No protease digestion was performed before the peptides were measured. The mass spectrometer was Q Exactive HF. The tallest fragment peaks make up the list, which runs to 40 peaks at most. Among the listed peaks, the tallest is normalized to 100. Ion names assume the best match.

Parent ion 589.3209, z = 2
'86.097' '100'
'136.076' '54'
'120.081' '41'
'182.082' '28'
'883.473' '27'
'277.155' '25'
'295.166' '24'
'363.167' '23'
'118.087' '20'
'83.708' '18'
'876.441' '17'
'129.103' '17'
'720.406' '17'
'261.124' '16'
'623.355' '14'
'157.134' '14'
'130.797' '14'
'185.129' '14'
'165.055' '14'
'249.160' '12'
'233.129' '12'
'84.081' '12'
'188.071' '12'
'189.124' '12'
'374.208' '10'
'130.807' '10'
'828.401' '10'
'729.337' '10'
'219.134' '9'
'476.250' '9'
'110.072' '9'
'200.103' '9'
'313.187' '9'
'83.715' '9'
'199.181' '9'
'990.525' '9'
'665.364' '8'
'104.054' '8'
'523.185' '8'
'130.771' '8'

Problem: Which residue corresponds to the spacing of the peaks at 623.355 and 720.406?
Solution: Spacing 97.051 -> proline (P), residue mass 97.053.

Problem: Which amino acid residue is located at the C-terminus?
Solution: The residue is tyrosine (Y).

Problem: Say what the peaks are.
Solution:
- K-NH3 immonium, 84.081
- L/I immonium, 86.097
- F immonium, 120.081
- Y immonium, 136.076
- int. IA-CO, 157.134
- y1, 182.082
- int. IA, 185.129
- int. PY-CO, 233.129
- int. PY, 261.124
- y2-H2O, 277.155
- y2, 295.166
- int. PYL, 374.208
- b5, 623.355
- b6, 720.406
- b7, 883.473

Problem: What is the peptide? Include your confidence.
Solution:
1) YKIAFPYLY (fairly high)

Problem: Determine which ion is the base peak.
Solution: Assignment for m/z 86.097: L/I immonium, i.e. the immonium ion of leucine or isoleucine.